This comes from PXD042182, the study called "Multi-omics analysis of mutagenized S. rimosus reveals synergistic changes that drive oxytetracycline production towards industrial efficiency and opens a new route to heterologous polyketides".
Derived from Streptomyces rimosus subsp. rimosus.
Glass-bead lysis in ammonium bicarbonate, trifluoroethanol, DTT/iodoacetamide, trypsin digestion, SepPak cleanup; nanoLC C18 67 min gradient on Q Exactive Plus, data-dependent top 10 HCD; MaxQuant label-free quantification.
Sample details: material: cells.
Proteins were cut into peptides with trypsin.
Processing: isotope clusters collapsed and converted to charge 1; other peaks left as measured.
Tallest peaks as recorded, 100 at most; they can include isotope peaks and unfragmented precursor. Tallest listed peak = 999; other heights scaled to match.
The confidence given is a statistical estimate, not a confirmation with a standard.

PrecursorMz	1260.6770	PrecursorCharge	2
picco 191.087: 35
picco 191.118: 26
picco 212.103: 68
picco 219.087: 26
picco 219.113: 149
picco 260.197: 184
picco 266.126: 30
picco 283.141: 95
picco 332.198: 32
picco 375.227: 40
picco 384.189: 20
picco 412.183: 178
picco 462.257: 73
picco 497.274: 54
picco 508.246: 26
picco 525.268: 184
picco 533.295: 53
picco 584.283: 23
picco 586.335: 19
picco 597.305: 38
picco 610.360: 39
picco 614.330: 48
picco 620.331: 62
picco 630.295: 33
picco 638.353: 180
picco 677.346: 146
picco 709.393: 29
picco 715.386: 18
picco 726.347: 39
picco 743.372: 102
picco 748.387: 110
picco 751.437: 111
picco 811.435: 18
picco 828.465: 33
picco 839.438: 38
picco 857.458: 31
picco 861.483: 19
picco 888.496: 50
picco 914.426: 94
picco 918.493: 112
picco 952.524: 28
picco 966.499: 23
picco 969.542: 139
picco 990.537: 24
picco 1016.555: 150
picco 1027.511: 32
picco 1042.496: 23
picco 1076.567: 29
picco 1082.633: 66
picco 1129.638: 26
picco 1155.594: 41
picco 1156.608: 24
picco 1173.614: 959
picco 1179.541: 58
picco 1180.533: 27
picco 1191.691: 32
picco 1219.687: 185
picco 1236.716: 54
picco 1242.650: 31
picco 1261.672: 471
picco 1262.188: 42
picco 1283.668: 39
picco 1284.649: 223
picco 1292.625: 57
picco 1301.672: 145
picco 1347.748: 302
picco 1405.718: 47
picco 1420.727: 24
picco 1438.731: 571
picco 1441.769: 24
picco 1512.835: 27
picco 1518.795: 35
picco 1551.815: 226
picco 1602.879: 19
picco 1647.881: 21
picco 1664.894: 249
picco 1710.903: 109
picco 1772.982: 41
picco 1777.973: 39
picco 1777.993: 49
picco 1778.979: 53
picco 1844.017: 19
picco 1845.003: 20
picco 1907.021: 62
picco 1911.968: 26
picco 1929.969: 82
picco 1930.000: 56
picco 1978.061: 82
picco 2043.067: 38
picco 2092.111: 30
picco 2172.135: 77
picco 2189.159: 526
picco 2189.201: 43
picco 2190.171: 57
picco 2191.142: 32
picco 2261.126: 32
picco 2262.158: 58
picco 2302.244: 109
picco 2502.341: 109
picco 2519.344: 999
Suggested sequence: FALPNAEILIHQPSAGLAGSASDIK (confidence 0.99)
Formula: C113H182N30O35 | Monoisotopic mass: 2519.3384 Da | Mass error: +0.4 ppm | Bond coverage: 20 of 24 | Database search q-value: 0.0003 | From protein: ATP-dependent Clp protease proteolytic subunit (clpP1, A0ABY3Z778) | Organism: Streptomyces rimosus | Neutral mass: 2519.339 Da | Stretches of unproven order: F1-A2, S14-A15, G16-L17, I24-K25
Fragment annotation: 260.197 [y2 +IK], 375.227 [y3 +D], 462.257 [y4 +S], 533.295 [y5 +A], 620.331 [y6 +S], 677.346 [y7 +G], 748.387 [y8 +A], 918.493 [y10 +GL], 1076.567 [y12 +SA], 1173.614 [y13 +P], 1301.672 [y14 +Q], 1438.731 [y15 +H], 1551.815 [y16 +I], 1664.894 [y17 +L], 1777.973 [y18 +I], 1907.021 [y19 +E], 1978.061 [y20 +A], 2092.111 [y21 +N], 2189.159 [y22 +P], 2302.244 [y23 +L], 219.113 [b2 +FA], 332.198 [b3 +L], 614.330 [b6 +PNA], 743.372 [b7 +E], 969.542 [b9 +IL], 1082.633 [b10 +I], 1219.687 [b11 +H], 1347.748 [b12 +Q], 1602.879 [b15 +PSA], 1772.982 [b17 +GL], 1844.017 [b18 +A], 1155.594 [y13-H2O], 1283.668 [y14-H2O], 1284.649 [y14-NH3], 1420.727 [y15-H2O], 1647.881 [y17-NH3], 2172.135 [y22-NH3], 597.305 [b6-NH3], 726.347 [b7-NH3], 839.438 [b8-NH3], 952.524 [b9-NH3], 191.118 [a2], 586.335 [a6], 1191.691 [a11], 212.103 [internal-PN], 266.126 [internal-HQ], 283.141 [internal-PNA], 384.189 [internal-QPSA], 412.183 [internal-PNAE], 497.274 [internal-PSAGLA], 525.268 [internal-PNAEI], 638.353 [internal-PNAEIL], 1778.979 [y18 isotope], 2190.171 [y22 isotope]